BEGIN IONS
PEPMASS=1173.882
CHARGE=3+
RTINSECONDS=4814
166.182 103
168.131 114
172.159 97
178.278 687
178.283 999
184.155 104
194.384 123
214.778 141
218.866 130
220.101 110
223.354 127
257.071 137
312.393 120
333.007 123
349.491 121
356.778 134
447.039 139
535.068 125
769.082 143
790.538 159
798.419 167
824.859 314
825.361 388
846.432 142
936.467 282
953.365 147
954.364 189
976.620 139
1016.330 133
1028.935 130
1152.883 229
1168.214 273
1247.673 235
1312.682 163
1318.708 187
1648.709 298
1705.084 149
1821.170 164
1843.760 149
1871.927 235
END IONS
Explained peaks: y8 (953.365), y14 (1648.709), y14 2+ (824.859), b12 (1247.673), b13 (1318.708), b17 (1871.927), b17 2+ (936.467), precursor-NH3 3+ (1168.214), y14 2+ isotope (825.361)
Likeliest peptide: SALDGNLLNHLVAFENYPLDQELENGSM(ox)EDR [60%]
Measured neutral mass: 3518.624 Da

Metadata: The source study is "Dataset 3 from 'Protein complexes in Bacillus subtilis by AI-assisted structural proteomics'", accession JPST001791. Origin (species): Bacillus subtilis subsp. subtilis str. 168. Cells crosslinked in suspension with DSSO, lysed; soluble proteome fractionated by protein SEC into pools; tryptic digestion; crosslinked peptides enriched by SCX and separated by peptide SEC; Orbitrap Fusion Lumos or Q Exactive HF LC-MS/MS. Experimental condition: strain: 168; material: cells, soluble proteome; treatment: in-cell crosslinking with DSSO; extract: crosslinked peptides enriched by cation exchange and size exclusion chromatography. Digestion: trypsin. What were the spectra measured on? Orbitrap Fusion Lumos.